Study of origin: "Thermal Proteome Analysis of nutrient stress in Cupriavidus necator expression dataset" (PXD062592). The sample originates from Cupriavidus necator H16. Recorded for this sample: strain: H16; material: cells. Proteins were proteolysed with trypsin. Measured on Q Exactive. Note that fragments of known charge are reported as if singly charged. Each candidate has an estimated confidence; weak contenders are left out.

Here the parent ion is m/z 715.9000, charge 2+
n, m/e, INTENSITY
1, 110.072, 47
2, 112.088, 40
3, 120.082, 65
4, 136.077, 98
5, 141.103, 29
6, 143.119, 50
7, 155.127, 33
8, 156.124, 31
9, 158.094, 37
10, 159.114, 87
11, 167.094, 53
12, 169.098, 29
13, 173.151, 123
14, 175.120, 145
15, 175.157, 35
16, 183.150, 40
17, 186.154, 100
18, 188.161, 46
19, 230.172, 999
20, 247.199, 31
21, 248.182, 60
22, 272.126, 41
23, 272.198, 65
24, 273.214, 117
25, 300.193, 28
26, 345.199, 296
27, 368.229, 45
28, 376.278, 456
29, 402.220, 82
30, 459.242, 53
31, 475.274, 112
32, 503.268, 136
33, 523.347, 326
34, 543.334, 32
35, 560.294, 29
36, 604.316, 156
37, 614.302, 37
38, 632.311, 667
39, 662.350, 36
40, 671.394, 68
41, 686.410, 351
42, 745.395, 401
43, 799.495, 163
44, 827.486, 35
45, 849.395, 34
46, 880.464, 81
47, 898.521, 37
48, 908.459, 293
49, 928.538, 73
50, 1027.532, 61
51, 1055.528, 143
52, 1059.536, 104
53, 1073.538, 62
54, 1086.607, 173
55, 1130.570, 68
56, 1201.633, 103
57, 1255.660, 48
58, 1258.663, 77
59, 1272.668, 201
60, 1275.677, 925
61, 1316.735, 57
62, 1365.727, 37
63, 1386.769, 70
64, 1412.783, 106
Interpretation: (+229.16)-DGTEIYFK(+229.16)
Certainty: 99%
Competing matches: nothing close
PTMs: a TMT 6/10/11-plex tag on the N-terminus and a TMT 6/10/11-plex tag on K8
Elemental formula: C61[13C]8H105N11[15N]2O19
Calculated monoisotopic mass: 1429.7859 Da
Share of listed intensity explained: 60%
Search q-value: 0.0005
Species: Cupriavidus necator
Neutral mass: 1429.785 Da
What each peak is: intact tag = 230.172, b4 = 632.311, y1 = 376.278, b5 = 745.395, y3 = 686.410, y2 = 523.347, b1 = 345.199, b6 = 908.459, y7 = 1086.607, y4 = 799.495, a4 = 604.316, b7 = 1055.528, b3 = 503.268, a3 = 475.274, immonium Y = 136.077, b2 = 402.220, a6 = 880.464, y5 = 928.538, immonium F = 120.082, a7 = 1027.532, b4-H2O = 614.302